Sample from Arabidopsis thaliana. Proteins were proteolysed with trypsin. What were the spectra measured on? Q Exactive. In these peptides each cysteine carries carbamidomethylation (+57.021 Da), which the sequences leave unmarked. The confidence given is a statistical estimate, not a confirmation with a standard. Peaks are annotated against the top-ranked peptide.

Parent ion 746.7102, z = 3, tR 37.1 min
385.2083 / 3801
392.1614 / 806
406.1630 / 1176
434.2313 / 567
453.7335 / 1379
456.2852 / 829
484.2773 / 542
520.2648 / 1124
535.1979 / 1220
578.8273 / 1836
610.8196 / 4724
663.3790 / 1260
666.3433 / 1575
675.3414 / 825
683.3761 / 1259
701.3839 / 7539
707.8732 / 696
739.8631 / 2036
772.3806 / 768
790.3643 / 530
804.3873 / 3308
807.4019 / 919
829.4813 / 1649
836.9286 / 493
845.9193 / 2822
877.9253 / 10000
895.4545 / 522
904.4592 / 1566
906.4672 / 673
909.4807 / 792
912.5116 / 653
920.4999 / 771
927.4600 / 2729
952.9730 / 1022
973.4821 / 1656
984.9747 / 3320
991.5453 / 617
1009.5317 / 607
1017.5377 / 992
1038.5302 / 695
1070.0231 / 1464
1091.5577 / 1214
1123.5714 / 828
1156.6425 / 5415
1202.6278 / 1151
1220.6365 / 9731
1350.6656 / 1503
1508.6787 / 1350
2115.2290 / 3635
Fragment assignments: y4 at 434.2313 | y7 +PGL at 701.3839 | y8 +K at 829.4813 | y10 +FM(ox) at 1123.5714 | y11 +P at 1220.6365 | y11++ at 610.8196 | y12++ +E at 675.3414 | y13++ +E at 739.8631 | y14++ +E at 804.3873 | y15++ +F at 877.9253 | y16++ +V at 927.4600 | y17++ +D at 984.9747 | y19++ +GL at 1070.0231 | b4 at 385.2083 | b5 +V at 484.2773 | y7-H2O at 683.3761 | y9-CH4SO at 912.5116 | y11-CH4SO at 1156.6425 | y11-H2O at 1202.6278 | y12-H2O++ at 666.3433 | y15-CH4SO++ at 845.9193 | y16-CH4SO++ at 895.4545 | y17-CH4SO++ at 952.9730 | a5 at 456.2852 | internal PFM(ox) at 392.1614 | internal FEE at 406.1630
Candidate sequences: {"VGLDVFEEEPFM(ox)KPGLADTK": "99%"}
Mods: oxidation on M12
Mass error: +7.2 ppm
Intensity explained: 73%
Backbone bonds with an ion: 12 of 19
Precursor neutral mass: 2237.109 Da
Residues the ladder does not order: G2-L3, F11-M12, P14-L16, A17-K20